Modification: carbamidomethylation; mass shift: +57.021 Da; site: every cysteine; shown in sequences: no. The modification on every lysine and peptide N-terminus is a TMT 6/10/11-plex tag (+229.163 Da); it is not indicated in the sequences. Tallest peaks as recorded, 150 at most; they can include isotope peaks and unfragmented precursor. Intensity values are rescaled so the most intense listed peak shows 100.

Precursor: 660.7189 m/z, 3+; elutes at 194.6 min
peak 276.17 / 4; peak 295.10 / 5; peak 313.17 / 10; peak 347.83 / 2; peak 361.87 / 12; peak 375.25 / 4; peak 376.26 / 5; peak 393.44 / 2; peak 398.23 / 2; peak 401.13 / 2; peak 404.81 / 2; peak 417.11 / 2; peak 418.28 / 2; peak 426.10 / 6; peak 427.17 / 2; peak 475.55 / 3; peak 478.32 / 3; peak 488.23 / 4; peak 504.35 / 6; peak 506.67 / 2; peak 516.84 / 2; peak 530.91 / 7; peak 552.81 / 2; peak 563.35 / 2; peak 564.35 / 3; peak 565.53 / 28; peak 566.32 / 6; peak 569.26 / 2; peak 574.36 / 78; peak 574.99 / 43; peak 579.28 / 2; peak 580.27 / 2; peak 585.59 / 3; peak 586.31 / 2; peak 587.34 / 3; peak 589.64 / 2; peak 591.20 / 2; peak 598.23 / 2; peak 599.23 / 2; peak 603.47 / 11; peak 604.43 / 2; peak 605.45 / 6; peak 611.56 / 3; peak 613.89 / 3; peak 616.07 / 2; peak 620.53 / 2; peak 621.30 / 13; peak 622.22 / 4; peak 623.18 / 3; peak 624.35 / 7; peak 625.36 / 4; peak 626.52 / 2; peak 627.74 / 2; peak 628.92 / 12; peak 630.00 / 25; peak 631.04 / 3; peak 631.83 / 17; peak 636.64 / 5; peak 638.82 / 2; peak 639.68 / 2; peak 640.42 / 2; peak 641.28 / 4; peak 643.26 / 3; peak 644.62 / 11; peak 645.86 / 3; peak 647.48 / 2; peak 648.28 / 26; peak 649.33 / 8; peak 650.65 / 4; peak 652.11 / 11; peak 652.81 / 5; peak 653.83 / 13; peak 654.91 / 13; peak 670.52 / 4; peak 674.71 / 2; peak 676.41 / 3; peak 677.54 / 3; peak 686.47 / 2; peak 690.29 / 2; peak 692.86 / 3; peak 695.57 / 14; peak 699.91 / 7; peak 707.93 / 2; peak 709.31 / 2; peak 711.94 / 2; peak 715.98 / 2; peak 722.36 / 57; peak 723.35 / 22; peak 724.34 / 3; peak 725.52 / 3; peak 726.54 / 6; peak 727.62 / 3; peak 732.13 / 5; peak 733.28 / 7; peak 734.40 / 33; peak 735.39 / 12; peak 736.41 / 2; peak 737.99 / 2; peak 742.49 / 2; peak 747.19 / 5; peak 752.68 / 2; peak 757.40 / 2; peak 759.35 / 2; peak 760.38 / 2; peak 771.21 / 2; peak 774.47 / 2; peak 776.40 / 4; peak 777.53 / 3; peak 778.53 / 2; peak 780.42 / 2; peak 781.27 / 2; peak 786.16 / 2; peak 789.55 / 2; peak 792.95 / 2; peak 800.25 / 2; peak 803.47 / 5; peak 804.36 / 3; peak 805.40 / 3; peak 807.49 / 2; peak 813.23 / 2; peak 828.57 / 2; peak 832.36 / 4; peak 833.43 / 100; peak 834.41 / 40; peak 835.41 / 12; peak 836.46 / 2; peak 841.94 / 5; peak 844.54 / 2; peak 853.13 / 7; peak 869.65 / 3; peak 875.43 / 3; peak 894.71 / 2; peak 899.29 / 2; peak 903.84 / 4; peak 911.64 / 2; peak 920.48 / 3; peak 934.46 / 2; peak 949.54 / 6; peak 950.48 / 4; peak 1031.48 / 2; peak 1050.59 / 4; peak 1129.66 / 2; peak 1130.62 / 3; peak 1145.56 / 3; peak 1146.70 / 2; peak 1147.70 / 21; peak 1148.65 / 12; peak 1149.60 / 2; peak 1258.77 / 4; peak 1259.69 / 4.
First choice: YIDLVPTNLPHLVTR (99%)
Modified residues: only the fixed ones | Molecular formula: C89[13C]4H151N22[15N]O24 | Calculated mass: 1979.1407 Da | Precursor mass error: -2.9 ppm | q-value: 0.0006 | Organism: Rattus norvegicus | Neutral mass: 1979.135 Da | Residues the ladder does not order: Y1-D3, H11-L12, T14-R15
Ion assignments: y_2 at 276.17, y_3 at 375.25, y_5++ at 313.17, y_6 at 722.36, y_6++ at 361.87, y_8 at 949.54, y_9 at 1050.59, y_10 at 1147.70, y_10++ at 574.36, b_3 at 621.30, b_4 at 734.40, b_5 at 833.43, b_7 at 1031.48, b_8 at 1145.56, b_9 at 1258.77, b_9++ at 630.00, a_2 at 478.32, b_3 isotope at 622.22, y_6 isotope at 723.35, b_4 isotope at 735.39, b_5 isotope at 834.41, y_8 isotope at 950.48, b_8 isotope at 1146.70, y_10 isotope at 1148.65, b_9 isotope at 1259.69

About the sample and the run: Species of origin: Rattus norvegicus. Conditions of this sample: strain: Han Wistar (RjHan:WI); time: 12 weeks on diet; diet: CDAA and CSAA animals mixed in one TMT plex. Digest: trypsin. For these measurements the instrument was Orbitrap Fusion Lumos and fragmentation was done by CID. Fragment tolerance: 0.5 m/z.